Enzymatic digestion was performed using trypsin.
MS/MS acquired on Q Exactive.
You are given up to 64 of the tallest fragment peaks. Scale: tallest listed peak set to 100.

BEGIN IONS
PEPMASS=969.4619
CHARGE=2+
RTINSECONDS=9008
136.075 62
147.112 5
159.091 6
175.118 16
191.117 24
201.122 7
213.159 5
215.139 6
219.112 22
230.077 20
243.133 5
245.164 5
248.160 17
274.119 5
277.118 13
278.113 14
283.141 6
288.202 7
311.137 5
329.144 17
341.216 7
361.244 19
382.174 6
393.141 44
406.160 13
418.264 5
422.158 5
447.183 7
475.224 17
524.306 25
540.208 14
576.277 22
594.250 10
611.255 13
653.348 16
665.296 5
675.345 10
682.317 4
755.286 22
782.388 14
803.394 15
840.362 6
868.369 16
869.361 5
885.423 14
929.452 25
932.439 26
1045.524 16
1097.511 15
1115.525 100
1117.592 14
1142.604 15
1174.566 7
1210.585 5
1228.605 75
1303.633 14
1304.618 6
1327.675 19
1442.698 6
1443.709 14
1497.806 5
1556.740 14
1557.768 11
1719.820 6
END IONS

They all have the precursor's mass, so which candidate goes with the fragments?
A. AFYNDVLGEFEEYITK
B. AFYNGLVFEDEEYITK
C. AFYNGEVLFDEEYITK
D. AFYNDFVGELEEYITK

AFYNDVLGEFEEYITK, candidate A. Per candidate, the matched b and y ions number 15 for A, 11 for B, 11 for C and 13 for D.

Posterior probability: 99%
Annotation:
imm(Y) 136.075
y_1+ 147.112
a_2+ 191.117
internal VL 213.159
internal IT 215.139
b_2+ 219.112
internal ND 230.077
y_2+ 248.160
internal EF 277.118
internal YN 278.113
internal FY-CO 283.141
internal FY 311.137
internal NDV 329.144
y_3+ 361.244
b_3+ 382.174
internal YND 393.141
internal EFE 406.160
y_4+ 524.306
internal FYND 540.208
y_5+ 653.348
y_6+ 782.388
y_7+ 929.452
y_9-H2O+ 1097.511
y_9+ 1115.525
y_10-H2O+ 1210.585
y_10+ 1228.605
y_11+ 1327.675
y_12+ 1442.698
y_13+ 1556.740
y_14+ 1719.820